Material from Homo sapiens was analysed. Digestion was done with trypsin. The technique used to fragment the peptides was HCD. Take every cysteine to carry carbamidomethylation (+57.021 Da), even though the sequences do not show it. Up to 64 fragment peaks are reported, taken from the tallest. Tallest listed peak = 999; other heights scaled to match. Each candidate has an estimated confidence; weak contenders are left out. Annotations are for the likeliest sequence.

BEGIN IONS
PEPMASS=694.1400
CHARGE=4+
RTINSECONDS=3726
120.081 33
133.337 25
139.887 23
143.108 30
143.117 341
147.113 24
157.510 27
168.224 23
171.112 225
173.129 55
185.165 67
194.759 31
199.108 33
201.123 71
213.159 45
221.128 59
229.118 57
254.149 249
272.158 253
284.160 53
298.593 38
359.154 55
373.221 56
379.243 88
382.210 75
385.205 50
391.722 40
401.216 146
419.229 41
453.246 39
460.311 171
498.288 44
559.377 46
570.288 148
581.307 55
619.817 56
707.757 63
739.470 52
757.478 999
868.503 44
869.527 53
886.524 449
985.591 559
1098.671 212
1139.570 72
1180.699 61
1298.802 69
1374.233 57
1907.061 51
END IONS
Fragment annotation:
147.113,y1
460.311,y4
559.377,y5
757.478,y7
379.243,y7^2
886.524,y8
985.591,y9
1098.671,y10
1298.802,y12
171.112,b2
272.158,b3
419.229,b4
739.470,y7-H2O
868.503,y8-H2O
1180.699,y11-NH3
254.149,b3-H2O
401.216,b4-H2O
143.117,a2
173.129,internal VT-CO
185.165,internal VL-CO
199.108,internal PT
201.123,internal VT
213.159,internal VL
229.118,internal VE
382.210,internal PLGN
385.205,internal PTVS
453.246,internal PLGNA
498.288,internal PTVSL
120.081,immonium F
Top candidate: AVTFPLGNAQSSTTVTVLVEPTVSLIK picked at isotope +1 (0.90)
PTMs: none
Formula: C125H210N30O40
Calculated mass: 2771.5321 Da
Cleavages seen: 11 of 26
Protein: Nectin-3 (NECTIN3, Q9NQS3)
Residues the ladder does not order: A1-V2, P5-V15, T16-V17, P21-T22, S24-I26